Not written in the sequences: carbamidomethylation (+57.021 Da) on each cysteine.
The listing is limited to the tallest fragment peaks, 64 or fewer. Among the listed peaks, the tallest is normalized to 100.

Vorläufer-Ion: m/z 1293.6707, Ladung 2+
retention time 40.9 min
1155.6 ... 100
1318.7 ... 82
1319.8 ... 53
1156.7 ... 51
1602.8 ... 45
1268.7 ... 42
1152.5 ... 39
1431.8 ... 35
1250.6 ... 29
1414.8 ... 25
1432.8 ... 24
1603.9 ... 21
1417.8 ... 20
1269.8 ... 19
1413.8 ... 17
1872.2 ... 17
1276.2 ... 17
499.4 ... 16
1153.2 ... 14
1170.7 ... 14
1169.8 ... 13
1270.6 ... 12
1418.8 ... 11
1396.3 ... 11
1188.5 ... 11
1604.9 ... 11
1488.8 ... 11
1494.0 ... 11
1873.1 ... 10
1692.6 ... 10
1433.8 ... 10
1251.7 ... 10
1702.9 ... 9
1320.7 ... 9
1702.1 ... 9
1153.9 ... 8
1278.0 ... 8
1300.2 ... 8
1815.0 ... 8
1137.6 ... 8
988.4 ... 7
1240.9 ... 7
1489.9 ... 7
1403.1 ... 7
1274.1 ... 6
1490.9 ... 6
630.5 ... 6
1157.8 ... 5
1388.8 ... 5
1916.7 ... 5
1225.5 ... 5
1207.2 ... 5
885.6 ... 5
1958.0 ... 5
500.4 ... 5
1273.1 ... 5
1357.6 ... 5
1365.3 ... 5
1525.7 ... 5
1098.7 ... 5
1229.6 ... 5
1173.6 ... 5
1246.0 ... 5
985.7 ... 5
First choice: AADALSWGLVNAVYPADELMPAALK
Match confidence: 90%
Also possible: none
Modifications: none
Intensity explained: 67%
Cleavages seen: 10 of 24
Measured neutral mass: 2585.327 Da
Stretches of unproven order: A1-W7, P15-L19, P21-K25
What each peak is: y11 at 1155.6 | y12 at 1318.7 | y12 M+1 at 1319.8 | y11 M+1 at 1156.7 | y15 at 1602.8 | b13 at 1268.7 | b14 at 1431.8 | b14-NH3 at 1414.8 | b14 M+1 at 1432.8 | y15 M+1 at 1603.9 | y13 at 1417.8 | b13 M+1 at 1269.8 | b14-H2O at 1413.8 | y18 at 1872.2 | y5 at 499.4 | b12 at 1169.8 | y13 M+1 at 1418.8 | y14 at 1488.8 | y18 M+1 at 1873.1 | y16 M+1 at 1702.9 | y16 at 1702.1 | y17 at 1815.0 | y11-H2O at 1137.6 | y14 M+1 at 1489.9 | y6 at 630.5 | b9 at 885.6 | y5 M+1 at 500.4 | b11 at 1098.7

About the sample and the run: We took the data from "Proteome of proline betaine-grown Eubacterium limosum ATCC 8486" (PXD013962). Sample organism: Eubacterium limosum. Experimental condition: strain: ATCC 8486; material: cells; medium: defined medium with 50 mM proline betaine; treatment: growth substrate proline betaine. Cleavage enzyme: trypsin. The mass spectrometer was Orbitrap Fusion. Expect fragment mass errors of up to 0.5 m/z.